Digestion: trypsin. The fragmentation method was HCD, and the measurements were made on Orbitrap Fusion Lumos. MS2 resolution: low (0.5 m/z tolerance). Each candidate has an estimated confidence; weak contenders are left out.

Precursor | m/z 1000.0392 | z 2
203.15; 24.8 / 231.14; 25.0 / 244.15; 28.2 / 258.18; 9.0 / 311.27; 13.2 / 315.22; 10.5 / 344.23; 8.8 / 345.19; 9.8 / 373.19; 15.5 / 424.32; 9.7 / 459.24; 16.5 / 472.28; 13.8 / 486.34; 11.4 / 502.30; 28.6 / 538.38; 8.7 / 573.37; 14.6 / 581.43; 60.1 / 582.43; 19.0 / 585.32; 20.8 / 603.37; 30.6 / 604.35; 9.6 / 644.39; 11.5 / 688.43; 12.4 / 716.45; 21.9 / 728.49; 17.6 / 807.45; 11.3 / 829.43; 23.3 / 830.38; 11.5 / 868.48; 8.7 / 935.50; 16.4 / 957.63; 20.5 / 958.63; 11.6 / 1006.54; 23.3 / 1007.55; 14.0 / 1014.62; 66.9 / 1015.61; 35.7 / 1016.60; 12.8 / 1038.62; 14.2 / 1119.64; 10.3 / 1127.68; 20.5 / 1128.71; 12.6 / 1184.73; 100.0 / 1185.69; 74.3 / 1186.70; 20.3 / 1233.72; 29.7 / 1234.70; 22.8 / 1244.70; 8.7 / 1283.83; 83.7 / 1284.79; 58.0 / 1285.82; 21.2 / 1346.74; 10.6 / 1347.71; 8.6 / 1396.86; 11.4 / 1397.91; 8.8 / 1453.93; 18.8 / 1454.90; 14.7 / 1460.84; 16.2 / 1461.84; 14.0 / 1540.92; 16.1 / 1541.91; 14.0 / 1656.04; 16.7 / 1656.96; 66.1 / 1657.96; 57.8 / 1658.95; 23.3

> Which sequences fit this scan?
- MVLDSGIVGLGGATFPTHVK (0.99)

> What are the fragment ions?
y12 at 1184.73 | y13 at 1283.83 | y12 iso1 at 1185.69 | y10 at 1014.62 | y5 at 581.43 | y13 iso1 at 1284.79 | y10 iso1 at 1015.61 | b6 at 603.37 | b2 at 231.14 | a2 at 203.15 | y7 at 829.43 | b7 at 716.45 | b6-H2O at 585.32 | y11 at 1127.68 | y9 at 957.63 | y5 iso1 at 582.43 | y15 at 1453.93 | y6 at 728.49 | y17 at 1656.04 | b4 at 459.24 | y16 at 1540.92 | y15 iso1 at 1454.90 | y16 iso1 at 1541.91 | y11 iso1 at 1128.71 | a7 at 688.43 | y9 iso1 at 958.63 | y7 iso1 at 830.38 | y14 at 1396.86 | b6 iso1 at 604.35 | b3 at 344.23 | y14 iso1 at 1397.91

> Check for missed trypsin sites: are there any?
The peptide contains none.

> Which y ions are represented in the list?
y5, y6, y7, y9, y10, y11, y12, y13, y14, y15, y16 and y17.

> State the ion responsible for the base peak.
The signal at m/z 1184.73 corresponds to y12, namely the last 12 residues (GLGGATFPTHVK), charge 1+.